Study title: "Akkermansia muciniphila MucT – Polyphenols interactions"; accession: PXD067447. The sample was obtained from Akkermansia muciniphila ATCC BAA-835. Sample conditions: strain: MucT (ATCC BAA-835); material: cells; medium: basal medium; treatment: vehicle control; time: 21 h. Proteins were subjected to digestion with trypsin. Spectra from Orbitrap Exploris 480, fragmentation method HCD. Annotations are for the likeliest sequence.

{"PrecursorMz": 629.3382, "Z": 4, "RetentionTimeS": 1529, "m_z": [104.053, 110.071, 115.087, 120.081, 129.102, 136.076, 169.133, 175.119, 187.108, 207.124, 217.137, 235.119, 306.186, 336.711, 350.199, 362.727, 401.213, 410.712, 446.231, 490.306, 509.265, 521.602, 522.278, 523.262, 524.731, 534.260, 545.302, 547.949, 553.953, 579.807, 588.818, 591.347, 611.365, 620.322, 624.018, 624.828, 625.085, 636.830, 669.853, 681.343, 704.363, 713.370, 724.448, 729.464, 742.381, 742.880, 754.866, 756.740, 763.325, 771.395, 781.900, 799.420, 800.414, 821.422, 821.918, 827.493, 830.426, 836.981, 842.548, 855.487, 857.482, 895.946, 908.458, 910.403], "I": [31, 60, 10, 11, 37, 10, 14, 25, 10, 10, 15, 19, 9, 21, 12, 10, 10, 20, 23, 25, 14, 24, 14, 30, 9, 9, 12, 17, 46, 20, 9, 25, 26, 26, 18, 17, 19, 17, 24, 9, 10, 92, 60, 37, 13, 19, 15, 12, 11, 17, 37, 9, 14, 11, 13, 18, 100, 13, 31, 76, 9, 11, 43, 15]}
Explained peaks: 104.05 (imm M) | 110.07 (imm H) | 136.08 (imm Y) | 175.12 (y1) | 187.11 (int. SV) | 207.12 (int. PH-CO) | 235.12 (int. PH) | 306.19 (b6 2+) | 336.71 (y5 2+) | 362.73 (b7 2+) | 521.60 (y13 3+) | 545.30 (b10 2+) | 553.95 (y14 3+) | 588.82 (b11 2+) | 611.37 (b6) | 620.32 (y10 2+) | 624.83 (prec-H2O 4+) | 625.09 (prec-NH3 4+) | 669.85 (y11 2+) | 704.36 (y12-H2O 2+) | 713.37 (y12 2+) | 724.45 (b7) | 781.90 (y13 2+) | 821.42 (y14-H2O 2+) | 821.92 (y14-NH3 2+) | 827.49 (a8) | 830.43 (y14 2+) | 855.49 (b8) | 895.95 (y15 2+)
Peptide call: GRVQVALMPHSVYTTSDEVLRR - 90%
Modifications: none | Monoisotopic mass: 2513.3173 Da | Share of listed intensity explained: 57% | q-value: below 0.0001 | Source protein: Amidohydrolase (Amuc_1688, B2UM62) | Organism: Akkermansia muciniphila | Neutral mass: 2513.324 Da | Order not fixed by the main ion series: G1-A6, Y13-D17, E18-R21
Probably co-isolated: DVGLRTEHHLNLLTIR, 3+, precursor 629.69. Ions: 729.46 (y6) | 771.40 (b7) | 842.55 (y7) | 908.46 (b8)